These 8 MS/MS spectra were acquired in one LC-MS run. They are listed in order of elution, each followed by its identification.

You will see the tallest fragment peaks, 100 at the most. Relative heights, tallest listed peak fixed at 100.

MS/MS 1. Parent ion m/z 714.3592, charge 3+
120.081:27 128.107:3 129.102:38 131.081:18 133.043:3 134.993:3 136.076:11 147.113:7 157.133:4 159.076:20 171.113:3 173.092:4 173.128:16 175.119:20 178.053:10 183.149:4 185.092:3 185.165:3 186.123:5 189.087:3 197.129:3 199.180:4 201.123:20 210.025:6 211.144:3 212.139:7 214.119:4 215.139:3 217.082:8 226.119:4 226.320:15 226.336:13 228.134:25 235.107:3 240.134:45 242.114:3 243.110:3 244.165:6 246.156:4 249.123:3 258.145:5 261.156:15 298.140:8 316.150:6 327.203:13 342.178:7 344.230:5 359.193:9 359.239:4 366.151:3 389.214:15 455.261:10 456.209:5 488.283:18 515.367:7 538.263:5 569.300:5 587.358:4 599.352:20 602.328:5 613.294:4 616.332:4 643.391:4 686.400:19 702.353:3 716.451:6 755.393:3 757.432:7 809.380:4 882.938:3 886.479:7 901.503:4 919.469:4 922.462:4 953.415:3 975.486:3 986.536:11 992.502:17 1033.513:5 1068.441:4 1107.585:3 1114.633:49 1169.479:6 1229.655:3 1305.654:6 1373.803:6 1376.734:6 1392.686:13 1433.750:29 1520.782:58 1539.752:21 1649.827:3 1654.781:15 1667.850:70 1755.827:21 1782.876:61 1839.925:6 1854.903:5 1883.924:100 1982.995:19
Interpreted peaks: 147.113 y1 +K, 515.367 y4 +VLR, 901.503 y8, 1114.633 y10 +GR, 1229.655 y11 +D, 1376.734 y12 +F, 1433.750 y13 +G, 1520.782 y14 +S, 1667.850 y15 +F, 1782.876 y16 +D, 1883.924 y17 +T, 1982.995 y18 +V, 159.076 b2 +GT, 258.145 b3 +V, 359.193 b4 +T, 129.102 y1-H2O, 1649.827 y15-H2O, 882.938 y16-H2O(2+), 1033.513 y19-H2O(2+), 240.134 b3-H2O, 456.209 b5-H2O, 131.081 a2, 173.128 internal TV-CO, 189.087 internal TD-CO, 201.123 internal TV, 217.082 internal TD, 235.107 internal FS, 298.140 internal VTD-H2O, 316.150 internal VTD, 120.081 F immonium
Interpretation: GTVTDFSGFDGRADAEVLRK
Reliability: firm, 99%

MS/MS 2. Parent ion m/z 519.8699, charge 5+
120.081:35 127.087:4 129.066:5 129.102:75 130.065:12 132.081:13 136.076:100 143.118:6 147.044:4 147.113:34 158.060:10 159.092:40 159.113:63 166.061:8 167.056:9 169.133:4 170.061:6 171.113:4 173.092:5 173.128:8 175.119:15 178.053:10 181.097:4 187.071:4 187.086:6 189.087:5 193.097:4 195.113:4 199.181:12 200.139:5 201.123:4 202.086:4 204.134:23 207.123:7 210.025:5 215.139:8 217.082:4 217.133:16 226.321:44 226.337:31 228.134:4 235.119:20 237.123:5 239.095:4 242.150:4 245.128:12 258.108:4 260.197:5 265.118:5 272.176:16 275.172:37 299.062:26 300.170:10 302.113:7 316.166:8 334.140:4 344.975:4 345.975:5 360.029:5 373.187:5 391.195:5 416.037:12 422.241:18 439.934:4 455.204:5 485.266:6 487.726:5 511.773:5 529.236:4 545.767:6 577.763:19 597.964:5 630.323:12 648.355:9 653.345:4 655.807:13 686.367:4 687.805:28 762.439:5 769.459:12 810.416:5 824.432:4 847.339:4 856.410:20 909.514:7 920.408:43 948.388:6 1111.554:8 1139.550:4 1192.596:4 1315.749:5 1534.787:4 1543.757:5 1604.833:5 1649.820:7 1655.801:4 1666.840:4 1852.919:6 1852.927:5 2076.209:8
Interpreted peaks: 147.113 y1 +K, 204.134 y2 +G, 275.172 y3 +A, 422.241 y4 +F, 810.416 y7 +YQP, 300.170 b2 +IW, 1139.550 b9, 129.102 y1-H2O, 630.323 y6-NH3, 272.176 a2, 1111.554 a9, 316.166 internal PFA, 373.187 internal QPF, 120.081 F immonium, 136.076 Y immonium, 159.092 W immonium
Interpretation: IWDTTQKEHILKYEYQPFAGK
Reliability: good, 90%

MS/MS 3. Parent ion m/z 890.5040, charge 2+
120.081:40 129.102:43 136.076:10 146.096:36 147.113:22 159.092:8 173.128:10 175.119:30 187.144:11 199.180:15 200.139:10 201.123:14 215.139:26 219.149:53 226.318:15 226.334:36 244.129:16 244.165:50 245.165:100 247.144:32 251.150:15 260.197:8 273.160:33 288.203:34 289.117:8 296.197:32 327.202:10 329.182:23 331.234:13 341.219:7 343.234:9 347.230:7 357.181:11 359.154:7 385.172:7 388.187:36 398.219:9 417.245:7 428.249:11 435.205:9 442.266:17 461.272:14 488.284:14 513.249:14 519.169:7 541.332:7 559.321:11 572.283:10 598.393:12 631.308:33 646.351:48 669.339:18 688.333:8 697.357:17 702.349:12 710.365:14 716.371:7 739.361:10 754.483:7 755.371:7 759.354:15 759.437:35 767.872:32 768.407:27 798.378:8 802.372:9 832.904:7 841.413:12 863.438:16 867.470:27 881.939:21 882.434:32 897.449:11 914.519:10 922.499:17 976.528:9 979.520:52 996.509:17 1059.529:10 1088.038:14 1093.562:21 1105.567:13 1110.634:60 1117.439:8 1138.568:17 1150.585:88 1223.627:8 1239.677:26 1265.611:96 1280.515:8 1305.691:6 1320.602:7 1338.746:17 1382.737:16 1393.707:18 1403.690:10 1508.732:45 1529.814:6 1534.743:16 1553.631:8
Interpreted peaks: 147.113 y1 +K, 244.165 y2 +P, 343.234 y3 +V, 598.393 y6 +GVV, 754.483 y8 +GV, 914.519 y9 +C[Carbamidomethyl], 1110.634 y11 +PV, 1239.677 y12 +E, 1338.746 y13 +V, 215.139 b2 +IT, 442.266 b4 +VQ, 541.332 b5 +V, 129.102 y1-H2O, 296.197 b3-H2O, 187.144 a2
Interpretation: ITVQVEPVC[Carbamidomethyl]GVGVVVPK
Reliability: firm, 99%

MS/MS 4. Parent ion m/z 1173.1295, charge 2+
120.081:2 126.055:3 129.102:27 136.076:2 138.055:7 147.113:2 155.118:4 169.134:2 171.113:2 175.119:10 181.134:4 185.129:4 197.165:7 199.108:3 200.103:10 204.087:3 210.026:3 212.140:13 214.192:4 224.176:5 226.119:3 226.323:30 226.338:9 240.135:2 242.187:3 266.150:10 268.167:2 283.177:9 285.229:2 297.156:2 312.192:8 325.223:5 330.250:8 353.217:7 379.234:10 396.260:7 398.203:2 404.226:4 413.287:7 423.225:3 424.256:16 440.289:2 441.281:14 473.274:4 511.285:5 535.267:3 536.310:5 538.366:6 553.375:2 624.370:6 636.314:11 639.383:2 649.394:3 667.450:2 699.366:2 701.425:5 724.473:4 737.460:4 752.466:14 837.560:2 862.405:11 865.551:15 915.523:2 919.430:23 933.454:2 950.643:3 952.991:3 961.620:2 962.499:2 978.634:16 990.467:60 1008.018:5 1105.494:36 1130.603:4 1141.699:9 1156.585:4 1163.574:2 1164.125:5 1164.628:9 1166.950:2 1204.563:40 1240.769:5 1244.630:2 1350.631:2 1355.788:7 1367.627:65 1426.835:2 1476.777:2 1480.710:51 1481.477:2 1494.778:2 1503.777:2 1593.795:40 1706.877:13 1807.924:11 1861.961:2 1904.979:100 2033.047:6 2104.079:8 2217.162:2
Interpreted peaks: 175.119 y1 +R, 404.226 y3 +TQ, 535.267 y4 +M, 636.314 y5 +T, 862.405 y7 +PE, 919.430 y8 +G, 990.467 y9 +A, 1105.494 y10 +D, 1204.563 y11 +V, 1367.627 y12 +Y, 1480.710 y13 +L, 1593.795 y14 +L, 1706.877 y15 +L, 1807.924 y16 +T, 1904.979 y17 +P, 952.991 y17(2+), 2033.047 y18 +Q, 2104.079 y19 +A, 2217.162 y20 +I, 242.187 b2 +KI, 441.281 b4 +AQ, 639.383 b6 +PT, 752.466 b7 +L, 865.551 b8 +L, 978.634 b9 +L, 1141.699 b10 +Y, 1240.769 b11 +V, 1355.788 b12 +D, 1426.835 b13 +A, 1008.018 y18-H2O(2+), 224.176 b2-H2O, 424.256 b4-NH3, 214.192 a2, 285.229 a3, 413.287 a4, 724.473 a7, 837.560 a8, 950.643 a9, 1164.125 p-H2O(2+), 1164.628 p-NH3(2+), 171.113 internal PT-CO, 185.129 internal IA, 199.108 internal PT, 200.103 internal AQ, 226.119 internal QP, 297.156 internal AQP, 312.192 internal PTL, 398.203 internal AQPT, 701.425 internal PTLLLY, 136.076 Y immonium
Interpretation: KIAQPTLLLYVDAGPETMTQR
Reliability: firm, 99%

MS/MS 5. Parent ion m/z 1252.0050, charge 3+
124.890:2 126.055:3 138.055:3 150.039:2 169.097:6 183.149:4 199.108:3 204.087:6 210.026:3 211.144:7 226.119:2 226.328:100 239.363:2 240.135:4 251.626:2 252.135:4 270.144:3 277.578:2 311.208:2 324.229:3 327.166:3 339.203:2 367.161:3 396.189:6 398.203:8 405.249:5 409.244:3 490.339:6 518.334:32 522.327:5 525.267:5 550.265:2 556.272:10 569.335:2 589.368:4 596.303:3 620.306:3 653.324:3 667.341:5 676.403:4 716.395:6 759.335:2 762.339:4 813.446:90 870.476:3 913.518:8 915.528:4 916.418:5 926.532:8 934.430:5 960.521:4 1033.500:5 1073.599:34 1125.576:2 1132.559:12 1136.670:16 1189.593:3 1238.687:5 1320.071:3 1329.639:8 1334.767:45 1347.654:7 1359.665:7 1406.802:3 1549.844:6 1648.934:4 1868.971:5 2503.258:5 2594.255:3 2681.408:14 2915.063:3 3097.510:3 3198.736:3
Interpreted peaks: 716.395 y8, 813.446 y9 +P, 926.532 y10 +L, 1136.670 y12 +PL, 1334.767 y14 +PT, 1549.844 y17 +GSA, 1648.934 y18 +V, 2681.408 y29, 3198.736 y34, 327.166 b4, 556.272 b6 +TQ, 653.324 b7 +P, 960.521 b10 +PPL, 1073.599 b11 +L, 169.097 internal PA, 183.149 internal PL-CO, 199.108 internal PT, 211.144 internal PL, 226.119 internal QP, 252.135 internal PGP, 270.144 internal PAT, 324.229 internal PLL, 367.161 internal PGPD, 396.189 internal PPSN, 398.203 internal PATQ, 405.249 internal PPPL, 409.244 internal PTPL, 518.334 internal PPPLL, 522.327 internal PTPLL, 525.267 internal PPSATA, 550.265 internal PPSNPG
Interpretation: ASPATQPPPLLPPSNPGPDATVVGSAPTPLLPPSATAAAK
Reliability: good, 90%

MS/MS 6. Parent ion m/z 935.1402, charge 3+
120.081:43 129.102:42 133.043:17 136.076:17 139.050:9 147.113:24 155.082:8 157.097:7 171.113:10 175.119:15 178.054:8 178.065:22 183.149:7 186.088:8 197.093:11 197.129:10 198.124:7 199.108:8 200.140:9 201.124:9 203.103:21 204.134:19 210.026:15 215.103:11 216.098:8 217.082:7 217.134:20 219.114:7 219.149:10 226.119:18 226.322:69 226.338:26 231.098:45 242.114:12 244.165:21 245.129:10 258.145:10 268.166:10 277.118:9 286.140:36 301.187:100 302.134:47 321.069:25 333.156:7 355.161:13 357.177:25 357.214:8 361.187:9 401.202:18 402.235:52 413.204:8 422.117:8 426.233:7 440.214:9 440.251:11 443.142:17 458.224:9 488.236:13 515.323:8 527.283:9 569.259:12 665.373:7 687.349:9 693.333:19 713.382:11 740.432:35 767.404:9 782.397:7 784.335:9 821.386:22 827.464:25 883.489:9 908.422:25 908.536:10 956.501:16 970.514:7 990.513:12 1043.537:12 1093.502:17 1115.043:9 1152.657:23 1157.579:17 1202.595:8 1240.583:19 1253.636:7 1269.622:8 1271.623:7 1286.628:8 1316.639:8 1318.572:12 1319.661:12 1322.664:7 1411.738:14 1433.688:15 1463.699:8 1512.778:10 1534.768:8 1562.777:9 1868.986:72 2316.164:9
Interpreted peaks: 147.113 y1 +K, 204.134 y2 +G, 301.187 y3 +P, 402.235 y4 +T, 515.323 y5 +I, 740.432 y8 +PGA, 827.464 y9 +S, 956.501 y10 +E, 1043.537 y11 +S, 1157.579 y12 +N, 1286.628 y13 +E, 1433.688 y14 +F, 2316.164 y23, 231.098 b2 +TE, 302.134 b3 +A, 401.202 b4 +V, 488.236 b5 +S, 129.102 y1-H2O, 767.404 b8-H2O, 1253.636 b13-H2O, 203.103 a2, 226.119 internal PGA, 242.114 internal SPG, 258.145 internal AVS, 286.140 internal SPT, 440.251 internal PGAIT, 120.081 F immonium
Interpretation: TEAVSPTVSQLSAVFENSESPGAITPGK
Reliability: firm, 99%

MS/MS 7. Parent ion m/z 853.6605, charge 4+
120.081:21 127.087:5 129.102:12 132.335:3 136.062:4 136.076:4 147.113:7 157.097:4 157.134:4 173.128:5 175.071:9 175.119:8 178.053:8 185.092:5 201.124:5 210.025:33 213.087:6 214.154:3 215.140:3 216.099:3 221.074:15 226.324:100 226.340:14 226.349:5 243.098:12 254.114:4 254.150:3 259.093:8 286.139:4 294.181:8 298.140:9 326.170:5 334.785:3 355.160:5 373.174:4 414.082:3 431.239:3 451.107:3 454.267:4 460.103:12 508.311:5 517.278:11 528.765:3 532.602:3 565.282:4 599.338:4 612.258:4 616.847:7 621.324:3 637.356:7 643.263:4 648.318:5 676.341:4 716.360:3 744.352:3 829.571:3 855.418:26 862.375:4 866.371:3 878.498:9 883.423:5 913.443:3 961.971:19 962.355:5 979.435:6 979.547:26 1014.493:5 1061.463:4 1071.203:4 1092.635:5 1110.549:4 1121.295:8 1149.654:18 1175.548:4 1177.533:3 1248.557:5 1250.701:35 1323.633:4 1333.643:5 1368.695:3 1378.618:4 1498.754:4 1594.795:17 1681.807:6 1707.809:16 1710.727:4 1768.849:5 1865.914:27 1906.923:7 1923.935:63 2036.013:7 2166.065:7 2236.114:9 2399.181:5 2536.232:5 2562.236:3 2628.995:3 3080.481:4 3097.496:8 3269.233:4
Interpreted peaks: 175.119 y1 +R, 599.338 y6, 528.765 y11(2+), 1368.695 y14 +QLA, 1594.795 y16 +PE, 1681.807 y17 +S, 1768.849 y18 +S, 1865.914 y19 +P, 961.971 y20(2+) +G, 2036.013 y21 +L, 373.174 b4, 1177.533 b10, 1248.557 b11 +A, 676.341 y14-NH3(2+), 1323.633 y26-H2O(2+), 298.140 b3-H2O, 355.160 b4-H2O, 1333.643 b26-H2O(2+), 175.071 a2, 286.139 internal LGD, 120.081 F immonium, 136.076 Y immonium
Interpretation: DSLGDFIEHYAQLGPSSPEQLAAGAEEGGGPRR
Reliability: good, 90%

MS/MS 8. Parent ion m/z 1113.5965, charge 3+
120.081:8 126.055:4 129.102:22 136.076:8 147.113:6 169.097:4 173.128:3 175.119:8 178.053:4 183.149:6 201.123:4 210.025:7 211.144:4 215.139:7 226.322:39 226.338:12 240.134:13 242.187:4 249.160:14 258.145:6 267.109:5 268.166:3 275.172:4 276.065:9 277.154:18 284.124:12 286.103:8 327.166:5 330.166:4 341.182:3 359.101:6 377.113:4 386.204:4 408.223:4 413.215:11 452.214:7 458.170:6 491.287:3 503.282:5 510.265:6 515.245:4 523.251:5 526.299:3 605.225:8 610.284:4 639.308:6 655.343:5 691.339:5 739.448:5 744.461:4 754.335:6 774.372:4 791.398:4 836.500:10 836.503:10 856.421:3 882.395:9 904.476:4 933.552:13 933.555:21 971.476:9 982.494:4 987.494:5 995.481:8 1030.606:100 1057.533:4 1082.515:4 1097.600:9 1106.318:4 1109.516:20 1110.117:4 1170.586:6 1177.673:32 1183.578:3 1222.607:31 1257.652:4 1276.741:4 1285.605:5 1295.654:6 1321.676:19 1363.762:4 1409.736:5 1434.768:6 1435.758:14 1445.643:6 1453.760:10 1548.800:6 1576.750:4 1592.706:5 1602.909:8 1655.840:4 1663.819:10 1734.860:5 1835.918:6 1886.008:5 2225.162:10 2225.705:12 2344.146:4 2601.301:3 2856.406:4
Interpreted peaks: 175.119 y1 +R, 739.448 y7, 836.500 y8 +P, 933.552 y9 +P, 1030.606 y10 +P, 1177.673 y11 +F, 1276.741 y12 +V, 1363.762 y13 +S, 1602.909 y16 +PAA, 1886.008 y19 +PGE, 201.123 b2 +SL, 1057.533 b13, 1453.760 b17, 341.182 b4-H2O, 982.494 b12-H2O, 1435.758 b17-H2O, 173.128 a2, 240.134 internal PAA, 258.145 internal ASV, 268.166 internal LPG, 284.124 internal PGE, 327.166 internal PAAS, 452.214 internal PGEPA, 523.251 internal PGEPAA, 120.081 F immonium
Interpretation: SLSALQGAGGSAGPSVLPGEPAASVFPPPPGPLLSR
Reliability: good, 90%

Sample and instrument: Sample origin: Rattus norvegicus. Visual cortex homogenized in 8 M urea, reduced, alkylated, trypsin digested, C18 cleanup; nanoLC on PepMap Neo C18 with Orbitrap Exploris 480, positive mode, DDA (90 min gradient) and DIA (60 min, variable 8 m/z windows). Sample conditions: strain: Brown Norway; material: visual cortex. Enzymatic digestion was performed using trypsin. Mass spectrometer used: Orbitrap Exploris 480.